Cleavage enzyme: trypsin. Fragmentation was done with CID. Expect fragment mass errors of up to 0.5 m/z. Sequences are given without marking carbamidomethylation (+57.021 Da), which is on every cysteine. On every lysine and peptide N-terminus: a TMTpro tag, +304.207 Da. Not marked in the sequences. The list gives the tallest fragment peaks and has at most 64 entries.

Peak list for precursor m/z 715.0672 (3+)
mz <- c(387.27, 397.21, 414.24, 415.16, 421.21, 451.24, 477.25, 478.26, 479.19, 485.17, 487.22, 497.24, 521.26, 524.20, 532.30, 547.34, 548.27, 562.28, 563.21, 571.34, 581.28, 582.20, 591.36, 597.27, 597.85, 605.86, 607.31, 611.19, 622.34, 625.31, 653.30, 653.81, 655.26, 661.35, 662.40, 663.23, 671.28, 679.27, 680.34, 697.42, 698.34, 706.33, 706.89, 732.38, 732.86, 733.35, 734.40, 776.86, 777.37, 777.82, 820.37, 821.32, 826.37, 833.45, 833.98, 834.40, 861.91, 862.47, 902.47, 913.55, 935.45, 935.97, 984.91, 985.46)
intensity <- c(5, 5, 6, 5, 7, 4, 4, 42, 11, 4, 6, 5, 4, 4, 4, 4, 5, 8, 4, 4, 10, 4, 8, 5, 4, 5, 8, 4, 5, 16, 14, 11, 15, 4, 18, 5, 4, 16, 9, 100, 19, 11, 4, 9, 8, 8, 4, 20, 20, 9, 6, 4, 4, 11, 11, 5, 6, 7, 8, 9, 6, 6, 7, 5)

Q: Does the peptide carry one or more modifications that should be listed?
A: Modified: yes (oxidation on M15).

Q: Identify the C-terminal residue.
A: Residue: arginine (R).

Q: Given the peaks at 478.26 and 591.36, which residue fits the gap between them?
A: The gap equals 113.10 and corresponds to leucine or isoleucine (L/I), which has a residue mass of 113.08.

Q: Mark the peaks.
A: y3 +M[Oxidation]VR 421.21 | y4 +G 478.26 | y5 +L 591.36 | y8 +SAA 820.37 | b2 +NI 532.30 | b5 +FFS 913.55 | b8++ +PLS 605.86 | b10++ +LS 706.33 | b12++ +AA 777.37 | b13++ +L 833.45 | y4 isotope 479.19 | y8 isotope 821.32

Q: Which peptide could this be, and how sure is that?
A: NIFFSPLSLSAALGM[Oxidation]VR
Conf.: 99%
Alternatives: none

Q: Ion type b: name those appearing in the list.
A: b2, b5, b8, b10, b12 and b13.